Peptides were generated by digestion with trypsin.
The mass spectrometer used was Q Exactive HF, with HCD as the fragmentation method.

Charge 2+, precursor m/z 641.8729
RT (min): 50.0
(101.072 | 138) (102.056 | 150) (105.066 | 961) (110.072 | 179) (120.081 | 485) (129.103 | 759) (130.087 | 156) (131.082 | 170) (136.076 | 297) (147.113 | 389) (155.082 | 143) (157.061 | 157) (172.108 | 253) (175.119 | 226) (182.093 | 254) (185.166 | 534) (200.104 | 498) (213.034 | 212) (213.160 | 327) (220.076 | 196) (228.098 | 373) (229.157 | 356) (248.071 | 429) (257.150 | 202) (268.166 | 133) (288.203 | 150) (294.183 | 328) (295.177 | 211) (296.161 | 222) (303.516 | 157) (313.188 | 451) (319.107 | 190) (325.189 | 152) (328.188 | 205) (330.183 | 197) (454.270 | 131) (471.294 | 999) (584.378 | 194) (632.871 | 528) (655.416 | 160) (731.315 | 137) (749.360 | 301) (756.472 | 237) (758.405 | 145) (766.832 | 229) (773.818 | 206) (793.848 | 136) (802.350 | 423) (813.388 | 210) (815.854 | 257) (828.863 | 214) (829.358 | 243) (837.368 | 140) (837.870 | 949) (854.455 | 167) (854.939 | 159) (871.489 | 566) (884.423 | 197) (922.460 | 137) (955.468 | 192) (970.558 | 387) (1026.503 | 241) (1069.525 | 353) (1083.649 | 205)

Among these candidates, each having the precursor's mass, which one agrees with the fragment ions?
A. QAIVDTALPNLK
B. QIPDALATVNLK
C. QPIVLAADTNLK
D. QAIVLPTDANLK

A, namely QAIVDTALPNLK.

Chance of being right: 0.99
Peaks accounted for:
471.294	y_4
129.103	y_1-H2O
871.489	y_8
632.871	parent-H2O(2+)
200.104	b_2
313.188	b_3
147.113	y_1
970.558	y_9
182.093	b_2-H2O
172.108	a_2
296.161	b_3-NH3
295.177	b_3-H2O
328.188	int IVD
1083.649	y_10
584.378	y_5
655.416	y_6
130.087	y_1-NH3
325.189	int LPN
101.072	a_1
454.270	y_4-NH3